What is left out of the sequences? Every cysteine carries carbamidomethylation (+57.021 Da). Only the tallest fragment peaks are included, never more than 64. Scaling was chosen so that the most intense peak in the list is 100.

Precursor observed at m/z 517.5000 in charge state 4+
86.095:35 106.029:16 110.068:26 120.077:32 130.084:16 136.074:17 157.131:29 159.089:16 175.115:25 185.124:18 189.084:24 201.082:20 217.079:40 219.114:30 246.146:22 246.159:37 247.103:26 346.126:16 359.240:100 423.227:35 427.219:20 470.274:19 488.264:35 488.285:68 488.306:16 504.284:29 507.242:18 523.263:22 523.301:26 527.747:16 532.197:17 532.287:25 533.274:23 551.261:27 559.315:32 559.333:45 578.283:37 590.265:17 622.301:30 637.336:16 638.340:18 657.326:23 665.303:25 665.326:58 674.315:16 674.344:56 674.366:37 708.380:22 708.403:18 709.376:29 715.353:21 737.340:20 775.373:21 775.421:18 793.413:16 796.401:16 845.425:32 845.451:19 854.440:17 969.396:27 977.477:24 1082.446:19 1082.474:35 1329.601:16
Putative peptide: SEEWADNHLPLTDAELAR [firm, 99%]
Mods: none
Molecular formula: C89H135N25O32
Matched intensity: 35%
Backbone bonds with an ion: 13 of 17
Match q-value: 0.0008
Measured neutral mass: 2065.971 Da
Ions assigned:
175.115 → y_1
246.159 → y_2
359.240 → y_3
488.285 → y_4
559.315 → y_5
674.344 → y_6
775.373 → y_7
217.079 → b_2
346.126 → b_3
532.197 → b_4
969.396 → b_8
1082.446 → b_9
590.265 → b_10²⁺
470.274 → y_4-H2O
657.326 → y_6-NH3
189.084 → a_2
427.219 → internal PLTD
86.095 → Imm-L/I

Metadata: Species of origin: Homo sapiens. Sample conditions: strain: TIG-120; material: dermal fibroblast cells. Proteolysis: trypsin. Instrument | TripleTOF 5600.